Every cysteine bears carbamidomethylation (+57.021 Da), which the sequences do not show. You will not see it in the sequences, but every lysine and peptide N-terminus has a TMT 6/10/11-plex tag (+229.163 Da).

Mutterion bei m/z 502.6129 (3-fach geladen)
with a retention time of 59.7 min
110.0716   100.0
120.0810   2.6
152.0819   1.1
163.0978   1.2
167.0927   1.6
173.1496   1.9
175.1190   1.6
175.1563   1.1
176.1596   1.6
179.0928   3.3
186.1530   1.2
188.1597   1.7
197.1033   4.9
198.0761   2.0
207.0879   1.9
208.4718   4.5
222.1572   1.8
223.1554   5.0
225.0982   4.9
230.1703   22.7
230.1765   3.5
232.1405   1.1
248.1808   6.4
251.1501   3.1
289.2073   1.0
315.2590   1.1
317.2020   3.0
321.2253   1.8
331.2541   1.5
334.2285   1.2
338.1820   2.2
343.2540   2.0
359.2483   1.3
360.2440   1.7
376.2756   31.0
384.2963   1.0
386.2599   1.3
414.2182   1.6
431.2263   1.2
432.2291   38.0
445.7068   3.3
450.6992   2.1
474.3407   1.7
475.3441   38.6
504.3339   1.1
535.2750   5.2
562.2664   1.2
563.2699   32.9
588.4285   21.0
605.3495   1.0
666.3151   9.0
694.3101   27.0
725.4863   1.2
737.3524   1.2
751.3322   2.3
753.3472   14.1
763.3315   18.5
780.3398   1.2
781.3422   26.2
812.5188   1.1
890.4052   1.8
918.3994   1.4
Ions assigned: 376.2756 (y(1) +K); 475.3441 (y(2) +V); 588.4285 (y(3) +L); 725.4863 (y(4) +H); 812.5188 (y(5) +S); 317.2020 (b(1) +S); 432.2291 (b(2) +D); 563.2699 (b(3) +M); 694.3101 (b(4) +M); 781.3422 (b(5) +S); 918.3994 (b(6) +H); 359.2483 (y(1)-NH3); 414.2182 (b(2)-H2O); 763.3315 (b(5)-H2O); 450.6992 (b(6)-H2O 2+); 289.2073 (a(1)); 535.2750 (a(3)); 666.3151 (a(4)); 753.3472 (a(5)); 890.4052 (a(6)); 197.1033 (internal SH-CO); 207.0879 (internal SH-H2O); 223.1554 (internal HL-CO); 225.0982 (internal SH); 251.1501 (internal HL); 338.1820 (internal SHL); 110.0716 (immonium H); 230.1703 (tag ion)
Suggested sequence: SDMMSHLVK (almost certain, 99%)
Modifications: only the fixed ones
Calculated monoisotopic mass: 1504.8148 Da
Precursor error: +1.4 ppm
Matched intensity: 87%
Backbone bonds with an ion: 8 of 8
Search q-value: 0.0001
Protein match: DNA replication licensing factor MCM5 (MCM5, P33992)
Measured neutral mass: 1504.817 Da
Residues whose order the peaks leave open: none

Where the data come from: The biological material was derived from Homo sapiens. Conditions of this sample: run type: fraction series; material: cells; fraction: 8. Protease for the digest: trypsin. Fragment spectra were generated by HCD and measured on Q Exactive HF.